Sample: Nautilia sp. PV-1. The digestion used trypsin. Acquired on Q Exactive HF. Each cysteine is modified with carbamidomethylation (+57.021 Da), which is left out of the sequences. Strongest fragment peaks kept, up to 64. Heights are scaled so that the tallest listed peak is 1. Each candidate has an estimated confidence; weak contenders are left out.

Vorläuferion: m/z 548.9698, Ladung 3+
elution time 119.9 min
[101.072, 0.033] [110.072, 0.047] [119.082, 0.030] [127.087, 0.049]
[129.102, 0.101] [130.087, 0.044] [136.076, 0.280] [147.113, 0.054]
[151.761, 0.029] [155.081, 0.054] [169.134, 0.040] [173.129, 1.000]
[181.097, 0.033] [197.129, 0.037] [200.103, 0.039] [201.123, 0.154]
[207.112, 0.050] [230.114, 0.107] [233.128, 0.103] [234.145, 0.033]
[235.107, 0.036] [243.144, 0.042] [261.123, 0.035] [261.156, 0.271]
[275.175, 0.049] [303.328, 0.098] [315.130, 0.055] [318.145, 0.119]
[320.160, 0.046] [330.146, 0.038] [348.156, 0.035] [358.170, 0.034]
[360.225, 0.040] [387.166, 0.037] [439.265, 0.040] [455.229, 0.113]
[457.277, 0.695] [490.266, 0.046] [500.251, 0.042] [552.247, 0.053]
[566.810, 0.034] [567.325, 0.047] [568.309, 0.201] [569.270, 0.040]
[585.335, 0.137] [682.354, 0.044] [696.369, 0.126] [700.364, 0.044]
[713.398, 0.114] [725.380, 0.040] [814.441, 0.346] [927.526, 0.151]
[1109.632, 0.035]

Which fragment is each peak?
Q immonium (101.07), internal GP-CO (127.09), y1-H2O (129.10), y1-NH3 (130.09), Y immonium (136.08), y1 (147.11), internal GP (155.08), internal PV-CO (169.13), a2 (173.13), internal PV (197.13), b2 (201.12), internal TQ (230.11), internal PY-CO (233.13), y3-H2O (243.14), internal PY (261.12), y3 (261.16), internal GPY (318.15), internal PYS-H2O (330.15), internal PYS (348.16), internal TQQ (358.17), y4 (360.23), internal TQQP (455.23), y5 (457.28), b5-H2O (500.25), y6-NH3 (568.31), y6 (585.34), y7-NH3 (696.37), b7-H2O (700.36), y7 (713.40), y8 (814.44), y9 (927.53), y11-H2O (1109.63)

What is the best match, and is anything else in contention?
{"SIGPYSLITQQPVGGK": "99%"}

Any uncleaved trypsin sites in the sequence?
Count: 0.

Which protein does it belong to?
DNA-directed RNA polymerase subunit beta (rpoB, B9L7J6, Nautilia profundicola), residues 1277 to 1292.

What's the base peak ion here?
mz=173.129; ion=a2; description=the first 2 residues (SI), charge 1+, minus CO